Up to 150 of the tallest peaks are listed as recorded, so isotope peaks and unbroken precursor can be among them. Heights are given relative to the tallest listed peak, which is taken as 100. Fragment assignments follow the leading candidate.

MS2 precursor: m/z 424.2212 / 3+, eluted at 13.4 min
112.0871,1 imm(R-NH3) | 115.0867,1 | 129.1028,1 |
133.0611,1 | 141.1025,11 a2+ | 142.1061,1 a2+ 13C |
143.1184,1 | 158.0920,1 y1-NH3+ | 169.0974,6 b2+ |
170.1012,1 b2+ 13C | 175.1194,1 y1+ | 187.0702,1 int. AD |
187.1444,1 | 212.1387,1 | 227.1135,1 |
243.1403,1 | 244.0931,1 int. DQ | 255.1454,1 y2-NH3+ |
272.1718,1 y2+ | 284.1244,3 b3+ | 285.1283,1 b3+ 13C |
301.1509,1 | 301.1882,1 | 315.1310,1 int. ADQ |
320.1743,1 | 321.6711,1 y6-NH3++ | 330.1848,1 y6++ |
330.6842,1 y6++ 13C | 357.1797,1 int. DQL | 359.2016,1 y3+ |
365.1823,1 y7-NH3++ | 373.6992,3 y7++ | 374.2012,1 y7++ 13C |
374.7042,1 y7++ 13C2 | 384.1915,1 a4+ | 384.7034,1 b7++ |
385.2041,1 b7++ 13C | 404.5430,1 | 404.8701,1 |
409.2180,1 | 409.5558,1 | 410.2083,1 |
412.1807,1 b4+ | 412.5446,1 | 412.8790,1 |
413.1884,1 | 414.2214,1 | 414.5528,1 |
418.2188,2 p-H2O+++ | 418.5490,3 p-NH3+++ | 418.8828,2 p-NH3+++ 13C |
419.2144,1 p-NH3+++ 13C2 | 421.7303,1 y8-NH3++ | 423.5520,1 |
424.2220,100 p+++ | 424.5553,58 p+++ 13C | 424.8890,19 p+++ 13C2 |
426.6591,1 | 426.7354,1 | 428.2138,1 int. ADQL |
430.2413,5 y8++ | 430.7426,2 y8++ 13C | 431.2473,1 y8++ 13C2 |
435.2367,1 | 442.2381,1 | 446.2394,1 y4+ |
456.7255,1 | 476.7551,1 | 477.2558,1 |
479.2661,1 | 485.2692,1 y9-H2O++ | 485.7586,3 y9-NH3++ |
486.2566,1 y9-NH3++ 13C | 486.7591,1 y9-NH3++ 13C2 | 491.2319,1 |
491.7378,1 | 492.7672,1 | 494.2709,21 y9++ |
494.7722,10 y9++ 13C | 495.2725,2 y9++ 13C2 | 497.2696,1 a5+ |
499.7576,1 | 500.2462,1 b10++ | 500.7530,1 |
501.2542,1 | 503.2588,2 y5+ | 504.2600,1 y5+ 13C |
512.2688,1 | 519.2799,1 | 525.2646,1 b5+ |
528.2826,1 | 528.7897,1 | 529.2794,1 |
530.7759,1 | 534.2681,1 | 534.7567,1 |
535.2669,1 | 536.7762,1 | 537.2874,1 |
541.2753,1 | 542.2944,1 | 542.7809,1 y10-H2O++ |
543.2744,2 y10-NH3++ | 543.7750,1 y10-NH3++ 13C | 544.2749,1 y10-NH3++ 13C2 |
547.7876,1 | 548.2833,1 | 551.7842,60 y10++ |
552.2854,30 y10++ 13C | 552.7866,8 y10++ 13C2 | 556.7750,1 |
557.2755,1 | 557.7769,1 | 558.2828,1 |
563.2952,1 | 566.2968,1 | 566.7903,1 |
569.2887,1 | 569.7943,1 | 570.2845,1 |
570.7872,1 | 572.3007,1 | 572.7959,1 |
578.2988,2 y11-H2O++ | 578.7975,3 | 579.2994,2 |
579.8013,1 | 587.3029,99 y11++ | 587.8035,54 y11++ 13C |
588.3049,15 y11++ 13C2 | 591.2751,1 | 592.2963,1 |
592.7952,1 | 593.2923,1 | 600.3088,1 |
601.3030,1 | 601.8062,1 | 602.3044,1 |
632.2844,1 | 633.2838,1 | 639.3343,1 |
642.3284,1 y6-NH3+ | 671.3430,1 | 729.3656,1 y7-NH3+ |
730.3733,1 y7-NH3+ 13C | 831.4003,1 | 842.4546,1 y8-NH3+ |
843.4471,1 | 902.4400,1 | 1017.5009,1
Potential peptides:
- PADQLSRGSSPR: high, 99%
Mods: none
Chemical formula: C51H87N19O19
Theoretical neutral mass: 1269.6426 Da
Mass error: -0.6 ppm
Matched intensity: 94%
Measured neutral mass: 1269.642 Da
Order not fixed by the main ion series: none

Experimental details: Experimental condition: run type: standard. Frag. method: HCD. The peptides are synthetic standards.